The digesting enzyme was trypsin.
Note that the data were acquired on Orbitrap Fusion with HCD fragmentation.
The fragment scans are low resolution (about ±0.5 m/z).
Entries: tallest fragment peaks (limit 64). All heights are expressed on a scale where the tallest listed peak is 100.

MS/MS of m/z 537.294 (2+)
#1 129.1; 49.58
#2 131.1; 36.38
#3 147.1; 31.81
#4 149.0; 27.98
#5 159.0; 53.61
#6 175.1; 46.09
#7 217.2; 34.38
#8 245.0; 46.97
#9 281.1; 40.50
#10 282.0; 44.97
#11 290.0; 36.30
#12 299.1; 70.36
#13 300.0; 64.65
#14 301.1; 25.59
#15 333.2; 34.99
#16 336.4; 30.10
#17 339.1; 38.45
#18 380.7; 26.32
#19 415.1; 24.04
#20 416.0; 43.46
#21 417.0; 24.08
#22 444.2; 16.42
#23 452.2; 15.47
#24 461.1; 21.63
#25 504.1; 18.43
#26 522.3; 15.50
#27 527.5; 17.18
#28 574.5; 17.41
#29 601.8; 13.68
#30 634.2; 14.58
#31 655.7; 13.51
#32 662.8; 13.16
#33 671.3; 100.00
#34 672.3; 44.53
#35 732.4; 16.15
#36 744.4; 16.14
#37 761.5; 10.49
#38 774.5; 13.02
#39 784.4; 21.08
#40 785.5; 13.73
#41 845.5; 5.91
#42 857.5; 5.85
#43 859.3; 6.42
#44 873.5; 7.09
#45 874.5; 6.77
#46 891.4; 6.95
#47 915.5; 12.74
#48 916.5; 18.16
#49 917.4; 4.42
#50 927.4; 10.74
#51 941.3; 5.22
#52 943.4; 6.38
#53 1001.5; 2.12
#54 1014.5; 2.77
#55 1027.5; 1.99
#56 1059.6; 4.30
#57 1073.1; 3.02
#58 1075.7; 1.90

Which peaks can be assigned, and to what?
- 147.1: y1 +K
- 333.2: y2 +W
- 461.1: y3 +Q
- 574.5: y4 +L
- 671.3: y5 +P
- 336.4: y5++
- 784.4: y6 +L
- 915.5: y7 +M
- 290.0: b3 +SAM
- 927.4: b8
- 129.1: y1-H2O
- 444.2: y3-NH3
- 131.1: a2
- 672.3: y5 iso1
- 785.5: y6 iso1

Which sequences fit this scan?
SAMLPLQWK
ID confidence: very high
Other candidates: n/a